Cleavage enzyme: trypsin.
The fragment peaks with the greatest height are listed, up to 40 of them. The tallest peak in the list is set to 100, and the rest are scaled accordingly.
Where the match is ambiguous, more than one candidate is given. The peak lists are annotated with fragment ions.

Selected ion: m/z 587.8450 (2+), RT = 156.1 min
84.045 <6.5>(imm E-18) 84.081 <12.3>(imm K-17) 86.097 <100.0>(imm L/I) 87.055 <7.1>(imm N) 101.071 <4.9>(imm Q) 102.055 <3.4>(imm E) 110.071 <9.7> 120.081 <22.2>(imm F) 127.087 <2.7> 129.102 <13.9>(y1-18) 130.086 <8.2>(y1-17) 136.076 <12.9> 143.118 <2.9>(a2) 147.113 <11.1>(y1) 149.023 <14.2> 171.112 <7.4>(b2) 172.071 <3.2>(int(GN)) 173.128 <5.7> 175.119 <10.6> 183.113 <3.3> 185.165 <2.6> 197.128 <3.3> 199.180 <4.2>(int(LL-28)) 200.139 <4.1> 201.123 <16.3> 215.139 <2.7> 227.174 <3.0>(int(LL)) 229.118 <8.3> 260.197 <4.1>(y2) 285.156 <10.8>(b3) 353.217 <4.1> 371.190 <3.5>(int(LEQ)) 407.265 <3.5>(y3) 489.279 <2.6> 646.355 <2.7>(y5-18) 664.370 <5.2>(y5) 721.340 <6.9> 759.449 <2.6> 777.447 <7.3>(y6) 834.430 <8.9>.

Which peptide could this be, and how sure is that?
IGNLLEQFLK
Posterior probability: 0.99
Other candidates: n/a